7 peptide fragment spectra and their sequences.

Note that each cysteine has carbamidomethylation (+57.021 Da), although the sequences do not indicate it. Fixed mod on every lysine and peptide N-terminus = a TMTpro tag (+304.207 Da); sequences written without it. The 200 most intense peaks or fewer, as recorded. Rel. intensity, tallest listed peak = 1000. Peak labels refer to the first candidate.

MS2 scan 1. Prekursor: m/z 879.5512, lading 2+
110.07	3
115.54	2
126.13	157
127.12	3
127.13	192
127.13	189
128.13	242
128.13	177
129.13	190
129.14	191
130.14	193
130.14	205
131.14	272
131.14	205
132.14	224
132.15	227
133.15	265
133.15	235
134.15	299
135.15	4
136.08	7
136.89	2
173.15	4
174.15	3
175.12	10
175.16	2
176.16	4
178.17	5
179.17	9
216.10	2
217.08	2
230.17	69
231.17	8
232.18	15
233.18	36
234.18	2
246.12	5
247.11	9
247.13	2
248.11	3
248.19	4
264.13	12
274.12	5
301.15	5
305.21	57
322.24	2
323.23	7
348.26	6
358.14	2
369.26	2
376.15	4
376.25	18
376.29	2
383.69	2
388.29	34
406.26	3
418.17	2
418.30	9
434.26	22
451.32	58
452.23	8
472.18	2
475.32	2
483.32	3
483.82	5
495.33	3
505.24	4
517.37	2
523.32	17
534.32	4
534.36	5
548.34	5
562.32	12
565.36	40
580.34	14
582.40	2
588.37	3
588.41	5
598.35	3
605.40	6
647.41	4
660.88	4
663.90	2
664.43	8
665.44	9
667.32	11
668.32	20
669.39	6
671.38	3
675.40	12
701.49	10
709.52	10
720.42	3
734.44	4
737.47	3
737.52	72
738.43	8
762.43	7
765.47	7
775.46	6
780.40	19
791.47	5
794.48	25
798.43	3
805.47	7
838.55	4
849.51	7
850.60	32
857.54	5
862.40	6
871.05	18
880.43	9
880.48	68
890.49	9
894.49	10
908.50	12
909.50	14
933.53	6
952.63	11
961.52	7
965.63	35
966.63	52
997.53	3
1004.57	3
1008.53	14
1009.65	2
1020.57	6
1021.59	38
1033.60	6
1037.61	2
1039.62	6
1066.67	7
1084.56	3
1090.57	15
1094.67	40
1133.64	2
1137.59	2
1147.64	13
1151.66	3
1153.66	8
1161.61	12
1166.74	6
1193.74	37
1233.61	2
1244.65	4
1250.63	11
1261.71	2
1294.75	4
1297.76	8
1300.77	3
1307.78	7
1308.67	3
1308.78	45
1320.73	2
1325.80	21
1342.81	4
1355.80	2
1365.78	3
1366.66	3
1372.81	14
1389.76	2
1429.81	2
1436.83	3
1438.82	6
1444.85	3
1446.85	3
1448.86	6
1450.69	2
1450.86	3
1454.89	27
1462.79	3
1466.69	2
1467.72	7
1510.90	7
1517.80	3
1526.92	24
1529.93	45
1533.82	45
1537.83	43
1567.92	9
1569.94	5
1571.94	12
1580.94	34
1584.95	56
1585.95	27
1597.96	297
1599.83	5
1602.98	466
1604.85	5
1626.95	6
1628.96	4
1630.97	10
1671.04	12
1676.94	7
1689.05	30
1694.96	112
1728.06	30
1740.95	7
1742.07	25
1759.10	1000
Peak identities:
451.32 → y1 +K
565.36 → y2 +N
664.43 → y3 +V
908.50 → y5 +DE
1021.59 → y6 +I
737.52 → b1 +K
850.60 → b2 +I
965.63 → b3 +D
1094.67 → b4 +E
1193.74 → b5 +V
1307.78 → b6 +N
548.34 → y2-NH3
647.41 → y3-NH3
775.46 → y4-H2O
890.49 → y5-H2O
1004.57 → y6-NH3
588.37 → b5-H2O++
709.52 → a1
1066.67 → a4
305.21 → whole tag
126.13 → reporter
127.12 → reporter
127.13 → reporter
127.13 → reporter
128.13 → reporter
128.13 → reporter
129.13 → reporter
129.14 → reporter
130.14 → reporter
130.14 → reporter
131.14 → reporter
131.14 → reporter
132.14 → reporter
132.15 → reporter
133.15 → reporter
133.15 → reporter
134.15 → reporter
135.15 → reporter
909.50 → y5 iso1
Leading candidate: KIDEVNK (prob. 0.90)
Theoretical neutral mass: 1757.0869 Da; Organism: Python bivittatus

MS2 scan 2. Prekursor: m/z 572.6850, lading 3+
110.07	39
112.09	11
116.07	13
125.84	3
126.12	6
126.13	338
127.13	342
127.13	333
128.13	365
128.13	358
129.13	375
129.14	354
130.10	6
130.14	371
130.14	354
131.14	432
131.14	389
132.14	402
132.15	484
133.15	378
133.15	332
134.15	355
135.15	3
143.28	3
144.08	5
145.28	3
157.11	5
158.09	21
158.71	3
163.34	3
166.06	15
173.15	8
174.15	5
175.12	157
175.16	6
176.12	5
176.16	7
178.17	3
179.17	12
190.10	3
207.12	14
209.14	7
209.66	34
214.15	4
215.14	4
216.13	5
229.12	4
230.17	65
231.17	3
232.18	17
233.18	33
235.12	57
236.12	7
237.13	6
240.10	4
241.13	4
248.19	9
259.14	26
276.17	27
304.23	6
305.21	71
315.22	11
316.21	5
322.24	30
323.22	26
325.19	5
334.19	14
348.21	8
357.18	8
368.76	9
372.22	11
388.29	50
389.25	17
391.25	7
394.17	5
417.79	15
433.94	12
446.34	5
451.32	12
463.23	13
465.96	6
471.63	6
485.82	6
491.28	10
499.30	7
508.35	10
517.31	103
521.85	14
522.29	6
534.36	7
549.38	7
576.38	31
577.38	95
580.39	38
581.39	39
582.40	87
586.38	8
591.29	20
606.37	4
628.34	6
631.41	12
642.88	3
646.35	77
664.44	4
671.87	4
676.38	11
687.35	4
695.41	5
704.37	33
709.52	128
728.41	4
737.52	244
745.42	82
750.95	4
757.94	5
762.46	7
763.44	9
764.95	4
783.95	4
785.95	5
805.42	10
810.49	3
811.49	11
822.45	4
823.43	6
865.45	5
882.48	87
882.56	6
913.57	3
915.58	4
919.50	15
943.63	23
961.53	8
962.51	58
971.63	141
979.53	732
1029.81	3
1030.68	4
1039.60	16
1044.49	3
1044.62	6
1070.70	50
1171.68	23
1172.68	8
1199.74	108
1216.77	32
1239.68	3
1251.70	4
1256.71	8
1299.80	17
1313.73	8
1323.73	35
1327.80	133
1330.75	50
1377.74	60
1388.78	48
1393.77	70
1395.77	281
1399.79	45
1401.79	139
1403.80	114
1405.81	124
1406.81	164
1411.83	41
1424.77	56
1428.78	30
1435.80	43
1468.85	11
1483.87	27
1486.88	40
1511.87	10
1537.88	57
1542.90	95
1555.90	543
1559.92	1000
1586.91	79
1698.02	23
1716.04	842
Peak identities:
175.12 → y1 +R
276.17 → y2 +T
389.25 → y3 +I
517.31 → y4 +Q
646.35 → y5 +E
745.42 → y6 +V
882.48 → y7 +H
979.53 → y8 +P
737.52 → b1 +K
417.79 → b2++ +P
971.63 → b3 +H
1070.70 → b4 +V
1199.74 → b5 +E
1327.80 → b6 +Q
157.11 → y1-H2O
158.09 → y1-NH3
259.14 → y2-NH3
372.22 → y3-NH3
499.30 → y4-H2O
628.34 → y5-H2O
865.45 → y7-NH3
961.53 → y8-H2O
962.51 → y8-NH3
762.46 → b8-H2O++
709.52 → a1
943.63 → a3
1299.80 → a6
1716.04 → p
334.19 → int. PHV
357.18 → int. VEQ
463.23 → int. PHVE
591.29 → int. PHVEQ
704.37 → int. PHVEQI
110.07 → imm H
112.09 → imm R-NH3
305.21 → whole tag
126.12 → reporter
126.13 → reporter
127.13 → reporter
127.13 → reporter
128.13 → reporter
128.13 → reporter
129.13 → reporter
129.14 → reporter
130.14 → reporter
130.14 → reporter
131.14 → reporter
131.14 → reporter
132.14 → reporter
132.15 → reporter
133.15 → reporter
133.15 → reporter
134.15 → reporter
135.15 → reporter
176.12 → y1 iso1
Leading candidate: KPHVEQITR (prob. 0.99)
Theoretical neutral mass: 1715.0339 Da; Organism: Python bivittatus

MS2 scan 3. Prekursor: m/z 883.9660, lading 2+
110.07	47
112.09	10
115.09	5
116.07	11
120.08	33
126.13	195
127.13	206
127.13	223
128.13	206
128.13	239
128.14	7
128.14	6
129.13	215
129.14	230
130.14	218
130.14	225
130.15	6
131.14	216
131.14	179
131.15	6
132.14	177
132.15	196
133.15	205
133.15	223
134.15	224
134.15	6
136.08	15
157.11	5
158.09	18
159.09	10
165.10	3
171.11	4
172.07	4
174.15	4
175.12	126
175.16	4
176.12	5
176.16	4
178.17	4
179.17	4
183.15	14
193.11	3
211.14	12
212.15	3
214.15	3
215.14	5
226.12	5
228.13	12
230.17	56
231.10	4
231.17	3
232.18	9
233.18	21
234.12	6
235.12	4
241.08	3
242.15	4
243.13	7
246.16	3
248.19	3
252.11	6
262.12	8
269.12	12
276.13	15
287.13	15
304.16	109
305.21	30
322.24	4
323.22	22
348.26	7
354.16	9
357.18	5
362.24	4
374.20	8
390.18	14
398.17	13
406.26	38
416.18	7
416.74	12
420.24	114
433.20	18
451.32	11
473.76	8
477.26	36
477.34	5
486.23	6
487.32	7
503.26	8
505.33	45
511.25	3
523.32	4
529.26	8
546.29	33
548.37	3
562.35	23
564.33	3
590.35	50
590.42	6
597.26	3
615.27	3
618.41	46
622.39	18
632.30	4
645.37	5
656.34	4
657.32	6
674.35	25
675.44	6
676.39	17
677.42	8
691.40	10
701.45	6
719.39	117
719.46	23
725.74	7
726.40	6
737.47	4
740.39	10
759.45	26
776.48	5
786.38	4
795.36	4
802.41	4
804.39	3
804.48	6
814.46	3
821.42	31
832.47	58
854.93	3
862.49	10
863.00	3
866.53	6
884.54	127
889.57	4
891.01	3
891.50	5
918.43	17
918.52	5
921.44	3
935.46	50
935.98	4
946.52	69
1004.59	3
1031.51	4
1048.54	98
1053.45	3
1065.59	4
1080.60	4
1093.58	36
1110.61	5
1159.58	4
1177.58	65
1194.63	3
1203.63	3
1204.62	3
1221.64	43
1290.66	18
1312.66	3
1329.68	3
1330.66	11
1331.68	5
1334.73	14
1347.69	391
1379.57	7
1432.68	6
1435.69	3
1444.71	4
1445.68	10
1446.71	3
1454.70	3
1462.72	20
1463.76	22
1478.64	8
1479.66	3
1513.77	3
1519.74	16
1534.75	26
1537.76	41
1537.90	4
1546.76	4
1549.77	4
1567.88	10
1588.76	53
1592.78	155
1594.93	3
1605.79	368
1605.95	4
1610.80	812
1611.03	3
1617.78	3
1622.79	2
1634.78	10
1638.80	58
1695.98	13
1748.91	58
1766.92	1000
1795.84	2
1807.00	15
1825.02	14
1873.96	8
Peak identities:
175.12 → y1 +R
304.16 → y2 +E
433.20 → y3 +E
546.29 → y4 +I
674.35 → y5 +Q
821.42 → y6 +F
935.46 → y7 +N
1048.54 → y8 +I
1177.58 → y9 +E
1290.66 → y10 +I
1347.69 → y11 +G
420.24 → b1 +D
477.26 → b2 +G
590.35 → b3 +I
719.39 → b4 +E
832.47 → b5 +I
946.52 → b6 +N
1093.58 → b7 +F
1221.64 → b8 +Q
1334.73 → b9 +I
1463.76 → b10 +E
157.11 → y1-H2O
158.09 → y1-NH3
287.13 → y2-NH3
416.18 → y3-NH3
529.26 → y4-NH3
656.34 → y5-H2O
657.32 → y5-NH3
804.39 → y6-NH3
918.43 → y7-NH3
1031.51 → y8-NH3
1159.58 → y9-H2O
1329.68 → y11-H2O
1330.66 → y11-NH3
814.46 → b5-H2O
1203.63 → b8-H2O
1204.62 → b8-NH3
562.35 → a3
691.40 → a4
804.48 → a5
918.52 → a6
1065.59 → a7
1766.92 → p
357.18 → int. EIN
390.18 → int. NFQ
503.26 → int. INFQ
112.09 → imm R-NH3
120.08 → imm F
305.21 → whole tag
126.13 → reporter
127.13 → reporter
127.13 → reporter
128.13 → reporter
128.13 → reporter
128.14 → reporter
128.14 → reporter
129.13 → reporter
129.14 → reporter
130.14 → reporter
130.14 → reporter
130.15 → reporter
131.14 → reporter
131.14 → reporter
131.15 → reporter
132.14 → reporter
132.15 → reporter
133.15 → reporter
133.15 → reporter
134.15 → reporter
134.15 → reporter
176.12 → y1 iso1
1331.68 → y11-NH3 iso1
Leading candidate: DGIEINFQIEER (prob. 0.99)
Theoretical neutral mass: 1765.9171 Da; Organism: Python bivittatus

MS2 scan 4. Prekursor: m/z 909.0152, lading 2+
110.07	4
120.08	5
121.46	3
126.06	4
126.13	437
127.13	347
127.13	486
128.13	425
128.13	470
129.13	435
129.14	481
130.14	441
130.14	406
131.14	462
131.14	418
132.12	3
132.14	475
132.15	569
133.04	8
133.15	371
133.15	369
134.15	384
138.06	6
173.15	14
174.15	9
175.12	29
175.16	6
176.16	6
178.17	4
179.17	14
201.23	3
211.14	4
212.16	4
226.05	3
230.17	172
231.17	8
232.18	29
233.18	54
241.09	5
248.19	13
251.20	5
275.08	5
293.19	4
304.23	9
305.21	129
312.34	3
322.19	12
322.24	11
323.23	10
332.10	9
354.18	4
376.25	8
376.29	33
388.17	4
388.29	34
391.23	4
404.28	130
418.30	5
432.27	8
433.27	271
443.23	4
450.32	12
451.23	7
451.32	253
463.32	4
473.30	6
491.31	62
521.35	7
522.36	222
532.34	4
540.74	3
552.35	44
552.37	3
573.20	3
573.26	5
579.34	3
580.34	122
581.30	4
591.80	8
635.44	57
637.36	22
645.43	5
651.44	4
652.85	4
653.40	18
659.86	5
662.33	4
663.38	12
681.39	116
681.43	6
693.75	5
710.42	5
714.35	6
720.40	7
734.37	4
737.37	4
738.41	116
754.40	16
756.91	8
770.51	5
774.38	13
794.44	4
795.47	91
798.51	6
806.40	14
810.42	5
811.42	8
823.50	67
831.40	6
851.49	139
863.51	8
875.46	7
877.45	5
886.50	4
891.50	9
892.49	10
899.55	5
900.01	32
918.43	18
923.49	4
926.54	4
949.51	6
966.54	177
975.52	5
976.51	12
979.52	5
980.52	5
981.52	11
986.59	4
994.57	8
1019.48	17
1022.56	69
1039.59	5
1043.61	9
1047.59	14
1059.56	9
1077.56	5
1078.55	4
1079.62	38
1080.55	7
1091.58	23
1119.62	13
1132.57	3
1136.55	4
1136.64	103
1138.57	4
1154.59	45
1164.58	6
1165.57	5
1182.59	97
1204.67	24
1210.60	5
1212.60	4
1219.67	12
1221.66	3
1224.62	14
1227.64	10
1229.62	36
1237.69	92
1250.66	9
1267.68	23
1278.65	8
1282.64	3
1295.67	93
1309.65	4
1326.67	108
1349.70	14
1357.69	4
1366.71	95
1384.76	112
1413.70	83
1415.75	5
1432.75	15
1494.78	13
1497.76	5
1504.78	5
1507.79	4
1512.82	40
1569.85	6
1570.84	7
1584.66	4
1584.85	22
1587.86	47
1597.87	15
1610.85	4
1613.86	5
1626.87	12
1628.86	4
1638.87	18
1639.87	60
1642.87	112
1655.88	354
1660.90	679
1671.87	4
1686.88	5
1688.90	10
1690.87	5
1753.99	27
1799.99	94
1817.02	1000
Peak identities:
451.32 → y1 +K
522.36 → y2 +A
635.44 → y3 +I
795.47 → y4 +C
966.54 → y6 +GN
1079.62 → y7 +L
1136.64 → y8 +G
1237.69 → y9 +T
1384.76 → y10 +F
433.27 → b1 +Q
580.34 → b2 +F
681.39 → b3 +T
738.41 → b4 +G
851.49 → b5 +L
1022.56 → b7 +GN
1182.59 → b8 +C
1295.67 → b9 +I
1366.71 → b10 +A
892.49 → y5-NH3
949.51 → y6-NH3
1119.62 → y8-NH3
1219.67 → y9-H2O
663.38 → b3-H2O
720.40 → b4-H2O
1164.58 → b8-H2O
1165.57 → b8-NH3
1278.65 → b9-NH3
552.35 → a2
653.40 → a3
710.42 → a4
823.50 → a5
994.57 → a7
1154.59 → a8
1267.68 → a9
900.01 → p-H2O++
1817.02 → p
332.10 → int. GNC
388.17 → int. NCI
120.08 → imm F
133.04 → imm C(cam)
305.21 → whole tag
126.13 → reporter
127.13 → reporter
127.13 → reporter
128.13 → reporter
128.13 → reporter
129.13 → reporter
129.14 → reporter
130.14 → reporter
130.14 → reporter
131.14 → reporter
131.14 → reporter
132.14 → reporter
132.15 → reporter
133.15 → reporter
133.15 → reporter
134.15 → reporter
Leading candidate: QFTGLGNCIAK (prob. 0.99)
Theoretical neutral mass: 1816.0162 Da; Organism: Python bivittatus

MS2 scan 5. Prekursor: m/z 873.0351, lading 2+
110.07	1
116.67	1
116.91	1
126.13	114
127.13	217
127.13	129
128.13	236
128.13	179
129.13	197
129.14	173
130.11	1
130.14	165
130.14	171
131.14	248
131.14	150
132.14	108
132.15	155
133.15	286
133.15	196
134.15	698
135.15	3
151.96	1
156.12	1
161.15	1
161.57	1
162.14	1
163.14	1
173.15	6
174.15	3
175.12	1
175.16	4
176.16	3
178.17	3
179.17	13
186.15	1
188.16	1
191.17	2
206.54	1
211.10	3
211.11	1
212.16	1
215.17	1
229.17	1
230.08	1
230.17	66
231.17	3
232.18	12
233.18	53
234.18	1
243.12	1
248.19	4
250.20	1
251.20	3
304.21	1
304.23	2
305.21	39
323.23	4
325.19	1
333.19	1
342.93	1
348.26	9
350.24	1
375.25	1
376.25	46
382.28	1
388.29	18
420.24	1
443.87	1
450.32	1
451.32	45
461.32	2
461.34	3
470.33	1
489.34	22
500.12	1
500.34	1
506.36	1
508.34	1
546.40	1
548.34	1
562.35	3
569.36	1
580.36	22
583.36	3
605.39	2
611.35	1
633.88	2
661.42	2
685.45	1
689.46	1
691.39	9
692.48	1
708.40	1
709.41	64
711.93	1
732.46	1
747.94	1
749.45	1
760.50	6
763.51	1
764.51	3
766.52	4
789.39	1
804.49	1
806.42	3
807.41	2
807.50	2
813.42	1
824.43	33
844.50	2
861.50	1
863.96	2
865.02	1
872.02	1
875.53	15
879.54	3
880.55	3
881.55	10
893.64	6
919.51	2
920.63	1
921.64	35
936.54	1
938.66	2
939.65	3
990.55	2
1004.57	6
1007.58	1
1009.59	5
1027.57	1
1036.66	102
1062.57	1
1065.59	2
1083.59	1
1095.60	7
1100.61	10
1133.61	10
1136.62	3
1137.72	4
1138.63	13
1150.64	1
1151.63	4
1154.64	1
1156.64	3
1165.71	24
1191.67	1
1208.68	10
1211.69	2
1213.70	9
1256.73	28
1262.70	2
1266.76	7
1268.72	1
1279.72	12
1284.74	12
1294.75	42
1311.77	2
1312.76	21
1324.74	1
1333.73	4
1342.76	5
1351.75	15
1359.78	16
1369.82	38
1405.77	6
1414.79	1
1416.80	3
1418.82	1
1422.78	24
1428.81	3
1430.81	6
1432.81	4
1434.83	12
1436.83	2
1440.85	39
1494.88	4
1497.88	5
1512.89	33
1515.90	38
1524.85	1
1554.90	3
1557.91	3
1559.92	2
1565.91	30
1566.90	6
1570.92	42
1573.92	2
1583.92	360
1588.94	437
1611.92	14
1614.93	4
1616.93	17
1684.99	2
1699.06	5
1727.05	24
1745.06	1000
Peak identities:
451.32 → y1 +K
580.36 → y2 +E
709.41 → y3 +E
824.43 → y4 +D
1256.73 → y5 +K
1369.82 → y6 +L
376.25 → b1 +A
489.34 → b2 +L
921.64 → b3 +K
1036.66 → b4 +D
1165.71 → b5 +E
583.36 → b5++
1294.75 → b6 +E
562.35 → y2-H2O
691.39 → y3-H2O
806.42 → y4-H2O
807.41 → y4-NH3
348.26 → a1
461.34 → a2
893.64 → a3
1137.72 → a5
1266.76 → a6
1745.06 → p
305.21 → whole tag
126.13 → reporter
127.13 → reporter
127.13 → reporter
128.13 → reporter
128.13 → reporter
129.13 → reporter
129.14 → reporter
130.14 → reporter
130.14 → reporter
131.14 → reporter
131.14 → reporter
132.14 → reporter
132.15 → reporter
133.15 → reporter
133.15 → reporter
134.15 → reporter
135.15 → reporter
Leading candidate: ALKDEEK (prob. 0.99)
Theoretical neutral mass: 1744.0552 Da

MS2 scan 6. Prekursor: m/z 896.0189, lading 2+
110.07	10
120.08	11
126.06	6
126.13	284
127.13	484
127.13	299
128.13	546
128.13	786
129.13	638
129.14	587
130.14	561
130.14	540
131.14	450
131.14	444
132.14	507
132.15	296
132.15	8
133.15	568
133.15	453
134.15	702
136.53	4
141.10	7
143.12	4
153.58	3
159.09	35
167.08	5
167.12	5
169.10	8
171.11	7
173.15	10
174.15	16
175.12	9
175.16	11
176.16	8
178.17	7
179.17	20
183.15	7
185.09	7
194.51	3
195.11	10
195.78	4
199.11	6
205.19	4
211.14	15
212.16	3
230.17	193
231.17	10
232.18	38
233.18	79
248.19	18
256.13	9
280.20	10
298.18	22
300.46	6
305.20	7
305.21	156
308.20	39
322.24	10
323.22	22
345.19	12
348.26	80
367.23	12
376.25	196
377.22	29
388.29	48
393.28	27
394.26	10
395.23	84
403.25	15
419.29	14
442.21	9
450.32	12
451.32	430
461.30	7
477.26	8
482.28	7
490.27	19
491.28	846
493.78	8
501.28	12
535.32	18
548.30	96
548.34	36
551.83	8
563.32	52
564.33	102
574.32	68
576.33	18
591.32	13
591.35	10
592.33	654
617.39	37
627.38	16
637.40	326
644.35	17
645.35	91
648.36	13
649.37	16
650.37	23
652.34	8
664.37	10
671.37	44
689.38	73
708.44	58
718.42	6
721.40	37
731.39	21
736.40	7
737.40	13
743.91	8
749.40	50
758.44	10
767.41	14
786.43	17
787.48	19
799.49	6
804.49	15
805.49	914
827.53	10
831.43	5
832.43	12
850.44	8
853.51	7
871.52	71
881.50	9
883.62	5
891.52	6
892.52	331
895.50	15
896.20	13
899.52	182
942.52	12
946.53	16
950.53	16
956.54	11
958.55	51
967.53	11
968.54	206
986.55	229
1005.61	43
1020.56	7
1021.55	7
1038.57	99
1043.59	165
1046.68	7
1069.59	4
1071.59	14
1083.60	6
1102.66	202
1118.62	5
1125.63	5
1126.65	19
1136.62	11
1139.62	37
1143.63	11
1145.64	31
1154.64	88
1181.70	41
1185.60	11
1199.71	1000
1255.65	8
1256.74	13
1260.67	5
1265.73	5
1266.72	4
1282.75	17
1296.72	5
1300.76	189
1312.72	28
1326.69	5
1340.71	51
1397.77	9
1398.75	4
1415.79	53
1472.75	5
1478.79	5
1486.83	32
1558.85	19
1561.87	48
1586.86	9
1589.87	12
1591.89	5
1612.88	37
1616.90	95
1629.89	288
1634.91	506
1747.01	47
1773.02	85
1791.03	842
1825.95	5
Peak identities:
451.32 → y1 +K
637.40 → y2 +W
708.44 → y3 +A
805.49 → y4 +P
892.52 → y5 +S
1005.61 → y6 +L
1102.66 → y7 +P
551.83 → y7++
1199.71 → y8 +P
1300.76 → y9 +T
1415.79 → y10 +D
376.25 → b1 +A
491.28 → b2 +D
592.33 → b3 +T
689.38 → b4 +P
786.43 → b5 +P
899.52 → b6 +L
986.55 → b7 +S
1083.60 → b8 +P
1154.64 → b9 +A
1340.71 → b10 +W
787.48 → y4-H2O
1181.70 → y8-H2O
591.35 → y8-H2O++
1282.75 → y9-H2O
1397.77 → y10-H2O
1398.75 → y10-NH3
574.32 → b3-H2O
671.37 → b4-H2O
881.50 → b6-H2O
968.54 → b7-H2O
1136.62 → b9-H2O
348.26 → a1
564.33 → a3
758.44 → a5
871.52 → a6
958.55 → a7
1126.65 → a9
1312.72 → a10
1791.03 → p
141.10 → int. PA-CO
167.08 → int. SP-H2O
167.12 → int. PP-CO
169.10 → int. PA
171.11 → int. TP-CO
183.15 → int. PL-CO
185.09 → int. SP
195.11 → int. PP
199.11 → int. TP
211.14 → int. PL
256.13 → int. SPA
298.18 → int. PLS
308.20 → int. PPL
395.23 → int. PPLS
442.21 → int. SPAW
563.32 → int. PPLSPA
652.34 → int. PLSPAW
159.09 → imm W
305.21 → whole tag
126.13 → reporter
127.13 → reporter
127.13 → reporter
128.13 → reporter
128.13 → reporter
129.13 → reporter
129.14 → reporter
130.14 → reporter
130.14 → reporter
131.14 → reporter
131.14 → reporter
132.14 → reporter
132.15 → reporter
132.15 → reporter
133.15 → reporter
133.15 → reporter
134.15 → reporter
Leading candidate: ADTPPLSPAWK (prob. 0.99)
Theoretical neutral mass: 1790.0224 Da; Organism: Python bivittatus

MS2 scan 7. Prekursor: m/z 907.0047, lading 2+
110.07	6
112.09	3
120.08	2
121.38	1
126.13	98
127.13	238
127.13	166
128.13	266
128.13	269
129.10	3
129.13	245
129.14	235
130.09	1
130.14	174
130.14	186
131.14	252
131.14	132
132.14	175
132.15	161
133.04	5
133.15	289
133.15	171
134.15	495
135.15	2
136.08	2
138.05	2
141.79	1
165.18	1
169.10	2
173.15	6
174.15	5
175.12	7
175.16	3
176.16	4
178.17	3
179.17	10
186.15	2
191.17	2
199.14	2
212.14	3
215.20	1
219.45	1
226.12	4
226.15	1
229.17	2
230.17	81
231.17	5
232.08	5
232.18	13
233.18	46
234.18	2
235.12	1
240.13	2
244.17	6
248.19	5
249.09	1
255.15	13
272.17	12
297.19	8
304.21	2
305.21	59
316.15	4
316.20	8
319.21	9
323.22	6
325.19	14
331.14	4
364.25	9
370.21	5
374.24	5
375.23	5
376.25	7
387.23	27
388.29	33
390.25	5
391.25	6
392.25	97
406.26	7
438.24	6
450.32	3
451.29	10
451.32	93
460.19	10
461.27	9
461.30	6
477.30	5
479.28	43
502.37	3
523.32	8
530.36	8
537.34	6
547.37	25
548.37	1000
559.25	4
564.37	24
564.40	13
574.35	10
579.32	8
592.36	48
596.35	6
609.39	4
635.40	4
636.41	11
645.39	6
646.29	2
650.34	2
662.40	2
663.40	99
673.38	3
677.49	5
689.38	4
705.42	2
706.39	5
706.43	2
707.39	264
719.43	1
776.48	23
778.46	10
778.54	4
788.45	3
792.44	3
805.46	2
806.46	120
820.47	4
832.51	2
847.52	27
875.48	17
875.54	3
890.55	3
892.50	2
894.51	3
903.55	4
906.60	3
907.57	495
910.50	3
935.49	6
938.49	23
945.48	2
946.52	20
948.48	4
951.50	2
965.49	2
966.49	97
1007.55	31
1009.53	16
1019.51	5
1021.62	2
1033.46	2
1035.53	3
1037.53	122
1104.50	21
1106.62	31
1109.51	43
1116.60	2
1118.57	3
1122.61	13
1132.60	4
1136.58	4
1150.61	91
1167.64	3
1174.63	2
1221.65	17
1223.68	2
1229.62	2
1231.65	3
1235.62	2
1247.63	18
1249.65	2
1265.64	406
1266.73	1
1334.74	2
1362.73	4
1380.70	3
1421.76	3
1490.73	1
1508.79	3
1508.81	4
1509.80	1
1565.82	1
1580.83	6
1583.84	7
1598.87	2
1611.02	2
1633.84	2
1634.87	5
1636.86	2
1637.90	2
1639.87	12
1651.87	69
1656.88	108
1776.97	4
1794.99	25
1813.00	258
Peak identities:
451.32 → y1 +K
548.37 → y2 +P
663.40 → y3 +D
776.48 → y4 +I
847.52 → y5 +A
1007.55 → y6 +C
1106.62 → y7 +V
1221.65 → y8 +D
1334.74 → y9 +L
1421.76 → y10 +S
392.25 → b1 +S
479.28 → b2 +S
592.36 → b3 +L
707.39 → b4 +D
806.46 → b5 +V
966.49 → b6 +C
1037.53 → b7 +A
1150.61 → b8 +I
1265.64 → b9 +D
530.36 → y2-H2O
645.39 → y3-H2O
461.27 → b2-H2O
574.35 → b3-H2O
689.38 → b4-H2O
788.45 → b5-H2O
948.48 → b6-H2O
1019.51 → b7-H2O
1132.60 → b8-H2O
1247.63 → b9-H2O
364.25 → a1
451.29 → a2
564.37 → a3
778.46 → a5
938.49 → a6
1009.53 → a7
1122.61 → a8
1813.00 → p
232.08 → int. CA
316.15 → int. SLD
331.14 → int. VCA
460.19 → int. CAID
133.04 → imm C(cam)
305.21 → whole tag
126.13 → reporter
127.13 → reporter
127.13 → reporter
128.13 → reporter
128.13 → reporter
129.13 → reporter
129.14 → reporter
130.14 → reporter
130.14 → reporter
131.14 → reporter
131.14 → reporter
132.14 → reporter
132.15 → reporter
133.15 → reporter
133.15 → reporter
134.15 → reporter
135.15 → reporter
Leading candidate: SSLDVCAIDPK (prob. 0.99)
Theoretical neutral mass: 1811.9948 Da; Organism: Python bivittatus

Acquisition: Material from Python bivittatus was analysed. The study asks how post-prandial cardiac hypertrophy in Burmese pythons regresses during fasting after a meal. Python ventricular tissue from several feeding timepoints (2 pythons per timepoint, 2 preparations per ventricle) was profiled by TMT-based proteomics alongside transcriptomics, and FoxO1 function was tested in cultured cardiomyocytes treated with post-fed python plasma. The peptides come from proteins digested with trypsin. Spectrometer: Q Exactive HF-X. Peaks come from MaxQuant's processed lists, in which most multiply charged fragments are given as 1+.